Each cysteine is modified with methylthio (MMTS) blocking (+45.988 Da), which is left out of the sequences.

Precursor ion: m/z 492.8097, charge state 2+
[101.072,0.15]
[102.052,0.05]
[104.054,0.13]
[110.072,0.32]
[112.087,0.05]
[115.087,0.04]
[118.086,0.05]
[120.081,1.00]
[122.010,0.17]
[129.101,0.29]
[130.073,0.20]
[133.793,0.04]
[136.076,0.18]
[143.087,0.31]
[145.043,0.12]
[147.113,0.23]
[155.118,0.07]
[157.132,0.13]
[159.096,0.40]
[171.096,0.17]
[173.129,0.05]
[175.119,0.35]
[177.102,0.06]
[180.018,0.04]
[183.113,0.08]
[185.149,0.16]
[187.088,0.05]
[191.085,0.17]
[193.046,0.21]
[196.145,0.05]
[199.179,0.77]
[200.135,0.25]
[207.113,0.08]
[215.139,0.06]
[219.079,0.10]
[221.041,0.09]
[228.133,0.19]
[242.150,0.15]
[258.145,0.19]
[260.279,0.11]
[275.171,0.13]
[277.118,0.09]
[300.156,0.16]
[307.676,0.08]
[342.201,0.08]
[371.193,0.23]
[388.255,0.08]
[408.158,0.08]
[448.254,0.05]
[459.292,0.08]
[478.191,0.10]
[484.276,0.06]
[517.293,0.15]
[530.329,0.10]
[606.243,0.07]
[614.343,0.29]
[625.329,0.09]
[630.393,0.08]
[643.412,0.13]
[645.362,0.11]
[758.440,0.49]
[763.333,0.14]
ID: LLDLAALQK (prob. 99%)
Modifications: none
Molecular formula: C45H81N11O13
Calculated monoisotopic mass: 983.6015 Da
Taxon: Gallus gallus
Measured neutral mass: 983.605 Da
Stretches of unproven order: none
Annotated peaks: 147.11 [y1]; 275.17 [y2]; 388.26 [y3]; 459.29 [y4]; 530.33 [y5]; 643.41 [y6]; 758.44 [y7]; 342.20 [b3]; 129.10 [y1-H2O]; 258.15 [y2-NH3]; 199.18 [a2]; 300.16 [internal-DLA]; 371.19 [internal-DLAA]; 101.07 [Imm-Q]

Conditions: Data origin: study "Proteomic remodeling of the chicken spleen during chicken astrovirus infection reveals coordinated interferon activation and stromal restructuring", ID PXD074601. This sample is of Gallus gallus origin. The sample: strain: specific-pathogen-free White Leghorn; material: spleen; time: 4 days post-infection. Proteins were proteolysed with trypsin. Run on Q Exactive.